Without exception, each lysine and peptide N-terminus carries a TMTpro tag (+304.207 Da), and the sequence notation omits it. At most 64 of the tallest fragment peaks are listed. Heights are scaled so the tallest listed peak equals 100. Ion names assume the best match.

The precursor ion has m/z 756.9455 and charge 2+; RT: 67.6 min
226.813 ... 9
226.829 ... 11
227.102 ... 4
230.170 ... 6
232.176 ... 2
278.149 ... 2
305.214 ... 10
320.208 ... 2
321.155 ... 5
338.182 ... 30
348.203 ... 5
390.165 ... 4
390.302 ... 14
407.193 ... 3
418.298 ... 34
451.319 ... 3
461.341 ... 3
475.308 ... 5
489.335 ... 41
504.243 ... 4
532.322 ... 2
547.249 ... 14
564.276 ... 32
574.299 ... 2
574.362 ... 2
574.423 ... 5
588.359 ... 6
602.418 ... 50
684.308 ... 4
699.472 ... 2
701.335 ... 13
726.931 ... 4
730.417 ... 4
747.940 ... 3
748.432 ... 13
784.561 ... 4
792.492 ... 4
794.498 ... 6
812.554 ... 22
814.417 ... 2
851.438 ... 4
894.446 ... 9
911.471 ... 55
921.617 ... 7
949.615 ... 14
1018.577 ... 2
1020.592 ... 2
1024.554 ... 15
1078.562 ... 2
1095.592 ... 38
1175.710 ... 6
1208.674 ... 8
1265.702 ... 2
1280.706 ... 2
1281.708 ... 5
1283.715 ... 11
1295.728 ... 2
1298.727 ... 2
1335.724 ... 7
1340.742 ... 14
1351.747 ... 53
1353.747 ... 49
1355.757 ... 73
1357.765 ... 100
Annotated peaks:
- int(PE), 227.10
- intact tag, 305.21
- y2-NH3+, 321.16
- y2+, 338.18
- int(PLH), 348.20
- int(PEY), 390.17
- a1+, 390.30
- b1+, 418.30
- a2+, 461.34
- b6++, 475.31
- b2+, 489.34
- y4-NH3+, 547.25
- y4+, 564.28
- int(PLHPE), 574.30
- a3+, 574.42
- b8++, 588.36
- b3+, 602.42
- y5-NH3+, 684.31
- b4+, 699.47
- y5+, 701.34
- precursor-H2O++, 747.94
- precursor-NH3++, 748.43
- a5+, 784.56
- b5+, 812.55
- y6+, 814.42
- y7-NH3+, 894.45
- y7+, 911.47
- a6+, 921.62
- b6+, 949.62
- y8+, 1024.55
- y9-NH3+, 1078.56
- y9+, 1095.59
- b8+, 1175.71
ID: LALPLHPEYR - 99%
Monoisotopic mass: 1511.8785 Da
Backbone bonds with an ion: 7 of 9
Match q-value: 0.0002
Observed mass: 1511.876 Da

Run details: The peptides result from digestion with trypsin. The measurements were made on Orbitrap Fusion Lumos.